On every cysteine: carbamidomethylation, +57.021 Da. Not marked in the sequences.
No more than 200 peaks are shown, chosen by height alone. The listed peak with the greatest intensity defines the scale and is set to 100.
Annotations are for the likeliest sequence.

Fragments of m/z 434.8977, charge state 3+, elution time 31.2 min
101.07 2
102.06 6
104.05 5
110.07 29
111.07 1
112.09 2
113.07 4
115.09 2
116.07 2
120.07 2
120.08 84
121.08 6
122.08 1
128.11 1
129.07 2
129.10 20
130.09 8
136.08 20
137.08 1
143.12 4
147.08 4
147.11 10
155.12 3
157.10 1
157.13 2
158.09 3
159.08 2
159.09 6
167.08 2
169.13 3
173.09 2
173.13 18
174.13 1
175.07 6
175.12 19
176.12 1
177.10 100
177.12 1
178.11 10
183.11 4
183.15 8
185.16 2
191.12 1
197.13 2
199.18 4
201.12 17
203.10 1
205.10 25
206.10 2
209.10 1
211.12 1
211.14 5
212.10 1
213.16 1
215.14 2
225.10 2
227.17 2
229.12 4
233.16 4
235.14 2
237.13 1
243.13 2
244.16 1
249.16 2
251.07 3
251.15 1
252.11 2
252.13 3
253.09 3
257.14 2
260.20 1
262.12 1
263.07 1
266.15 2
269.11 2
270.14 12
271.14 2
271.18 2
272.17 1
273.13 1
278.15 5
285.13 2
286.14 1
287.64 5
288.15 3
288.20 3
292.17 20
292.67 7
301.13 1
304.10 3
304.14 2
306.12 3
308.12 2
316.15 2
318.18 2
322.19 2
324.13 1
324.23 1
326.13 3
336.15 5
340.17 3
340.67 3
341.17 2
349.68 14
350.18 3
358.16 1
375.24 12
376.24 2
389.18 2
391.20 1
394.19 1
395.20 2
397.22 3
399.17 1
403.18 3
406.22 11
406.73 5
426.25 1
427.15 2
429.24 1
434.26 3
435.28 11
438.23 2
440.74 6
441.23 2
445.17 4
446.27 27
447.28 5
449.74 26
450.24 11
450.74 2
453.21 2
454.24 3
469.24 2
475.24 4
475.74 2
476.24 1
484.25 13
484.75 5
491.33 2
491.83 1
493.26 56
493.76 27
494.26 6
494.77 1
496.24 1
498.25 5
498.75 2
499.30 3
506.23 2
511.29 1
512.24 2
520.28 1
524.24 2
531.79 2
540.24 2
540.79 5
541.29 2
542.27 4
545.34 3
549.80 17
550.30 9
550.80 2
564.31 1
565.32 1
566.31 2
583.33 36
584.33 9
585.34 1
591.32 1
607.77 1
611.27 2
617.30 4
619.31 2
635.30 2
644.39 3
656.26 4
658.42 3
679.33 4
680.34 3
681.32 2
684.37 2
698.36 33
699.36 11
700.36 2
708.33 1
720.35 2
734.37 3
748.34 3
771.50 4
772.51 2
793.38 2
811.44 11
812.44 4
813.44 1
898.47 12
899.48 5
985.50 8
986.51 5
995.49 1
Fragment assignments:
y1 175.12
y2 288.20
y3 375.24
y4 446.27
y5 583.33
y5++ 292.17
y6 698.36
y6++ 349.68
y7 811.44
y7++ 406.22
y8 898.47
y8++ 449.74
y9 985.50
y9++ 493.26
y10++ 549.80
b2 205.10
b3 318.18
b7 720.35
y1-NH3 158.09
y2-NH3 271.18
y4-NH3 429.24
y5-H2O 565.32
y5-NH3 566.31
y6-H2O++ 340.67
y7-H2O++ 397.22
y8-H2O++ 440.74
y9-H2O++ 484.25
y10-H2O++ 540.79
a2 177.10
int SS-CO 147.08
int AS 159.08
int LS-CO 173.13
int SS 175.07
int LS-H2O 183.11
int LS 201.12
int HA 209.10
int DH-CO 225.10
int LD 229.12
int DH 253.09
int SLD 316.15
int SSLD 403.18
immonium H 110.07
immonium R-NH3 112.09
immonium F 120.08
immonium H 13C 111.07
immonium F 13C 121.08
int LS-CO 13C 174.13
y1 13C 176.12
a2 13C 178.11
b2 13C 206.10
y5++ 13C 292.67
y6-H2O++ 13C 341.17
y6++ 13C 350.18
y3 13C 376.24
y7++ 13C 406.73
y8-H2O++ 13C 441.23
y4 13C 447.28
y8++ 13C 450.24
y8++ 13C2 450.74
y9-H2O++ 13C 484.75
y9++ 13C 493.76
y9++ 13C2 494.26
y10++ 13C 550.30
y10++ 13C2 550.80
y5 13C 584.33
y5 13C2 585.34
y6 13C 699.36
y6 13C2 700.36
y7 13C 812.44
y7 13C2 813.44
y8 13C 899.48
y9 13C 986.51
Top hit: GFLSSLDHASIR
Assignment confidence: 0.99
Mods: none | Elemental formula: C57H91N17O18 | Calculated mass: 1301.6728 Da | Intensity explained: 69% | Cleavages seen: 10 of 11 | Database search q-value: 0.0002 | Stretches of unproven order: G1-F2

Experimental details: Species of origin: Pocillopora acuta. The sample: material: whole larvae (pool of 10); time: stage 4 settler. Protein cleavage by trypsin. Instrument: Q Exactive HF; fragmentation: HCD.